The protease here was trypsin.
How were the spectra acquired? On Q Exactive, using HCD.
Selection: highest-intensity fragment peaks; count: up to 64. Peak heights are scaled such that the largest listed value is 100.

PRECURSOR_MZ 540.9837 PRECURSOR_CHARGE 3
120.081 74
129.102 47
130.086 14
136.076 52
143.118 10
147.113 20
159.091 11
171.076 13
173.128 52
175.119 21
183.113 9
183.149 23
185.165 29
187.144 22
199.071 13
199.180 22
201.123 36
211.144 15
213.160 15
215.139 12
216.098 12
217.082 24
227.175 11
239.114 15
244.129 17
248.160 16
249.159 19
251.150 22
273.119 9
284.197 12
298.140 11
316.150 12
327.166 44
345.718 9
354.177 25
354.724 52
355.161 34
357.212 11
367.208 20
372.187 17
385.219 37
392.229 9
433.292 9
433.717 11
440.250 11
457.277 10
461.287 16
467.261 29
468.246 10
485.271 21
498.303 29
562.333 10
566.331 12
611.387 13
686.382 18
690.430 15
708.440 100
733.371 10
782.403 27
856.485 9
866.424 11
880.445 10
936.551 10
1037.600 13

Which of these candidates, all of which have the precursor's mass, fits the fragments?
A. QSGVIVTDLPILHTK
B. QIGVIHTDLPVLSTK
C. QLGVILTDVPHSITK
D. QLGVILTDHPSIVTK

A
The matched b and y ions number 13 for A, 2 for B, 2 for C and 2 for D.

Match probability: 99%
Ions assigned: 129.102 is y1-H2O, 130.086 is y1-NH3, 147.113 is y1, 173.128 is int VT-CO, 183.113 is int VT-H2O, 183.149 is int LP-CO, 185.165 is int VI-CO, 199.071 is b2-NH3, 199.180 is int IL-CO, 201.123 is int VT, 211.144 is int LP, 213.160 is int VI, 216.098 is b2, 217.082 is int TD, 227.175 is int IL, 239.114 is int HT, 244.129 is int SGV, 248.160 is y2, 251.150 is int LH, 273.119 is b3, 298.140 is int VTD-H2O, 316.150 is int VTD, 345.718 is y6-H2O 2+, 354.177 is b4-H2O, 354.724 is y6 2+, 355.161 is b4-NH3, 357.212 is int SGVI, 367.208 is y3-H2O, 372.187 is b4, 385.219 is y3, 457.277 is a5, 461.287 is int PILH, 467.261 is b5-H2O, 468.246 is b5-NH3, 485.271 is b5, 498.303 is y4, 562.333 is int PILHT, 566.331 is b6-H2O, 611.387 is y5, 690.430 is y6-H2O, 708.440 is y6, 782.403 is b8-H2O, 936.551 is y8, 1037.600 is y9